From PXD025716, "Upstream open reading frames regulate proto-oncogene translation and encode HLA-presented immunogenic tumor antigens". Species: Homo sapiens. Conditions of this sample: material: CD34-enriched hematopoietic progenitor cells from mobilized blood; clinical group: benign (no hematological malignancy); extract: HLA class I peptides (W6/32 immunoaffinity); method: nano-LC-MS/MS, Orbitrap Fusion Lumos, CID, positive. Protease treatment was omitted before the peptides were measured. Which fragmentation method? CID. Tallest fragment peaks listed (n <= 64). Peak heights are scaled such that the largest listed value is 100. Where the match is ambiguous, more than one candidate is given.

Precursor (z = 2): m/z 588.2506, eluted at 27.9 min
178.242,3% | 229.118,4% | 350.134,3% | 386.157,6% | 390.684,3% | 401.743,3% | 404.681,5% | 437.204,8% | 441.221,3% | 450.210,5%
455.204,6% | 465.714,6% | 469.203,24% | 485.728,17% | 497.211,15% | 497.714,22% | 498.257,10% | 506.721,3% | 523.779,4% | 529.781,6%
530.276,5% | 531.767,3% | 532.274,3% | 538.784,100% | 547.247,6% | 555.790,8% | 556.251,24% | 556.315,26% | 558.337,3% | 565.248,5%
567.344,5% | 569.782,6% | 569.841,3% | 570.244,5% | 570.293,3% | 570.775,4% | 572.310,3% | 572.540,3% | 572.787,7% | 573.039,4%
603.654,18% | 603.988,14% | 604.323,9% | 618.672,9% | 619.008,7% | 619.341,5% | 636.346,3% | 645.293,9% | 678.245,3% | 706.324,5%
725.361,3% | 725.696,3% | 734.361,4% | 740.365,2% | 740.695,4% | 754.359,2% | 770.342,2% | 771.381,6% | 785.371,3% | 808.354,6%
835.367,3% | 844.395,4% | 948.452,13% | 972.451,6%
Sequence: GRFHM[Oxidation]YEGY, probability 99%
Modified residues: oxidation on M5 | Precursor error: +0.1 ppm | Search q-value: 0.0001 | From protein: Purine nucleoside phosphorylase (PNP, P00491) | Residues: 83-91 | Organism: Homo sapiens | Neutral mass: 1174.487 Da | Residues the ladder does not order: G1-H4
Interpreted peaks:
y5	678.245
b4	498.257
b5	645.293
b6	808.354
b6++	404.681
b7++	469.203
b8++	497.714
y3-H2O	350.134
precursor-CH4SO++	556.251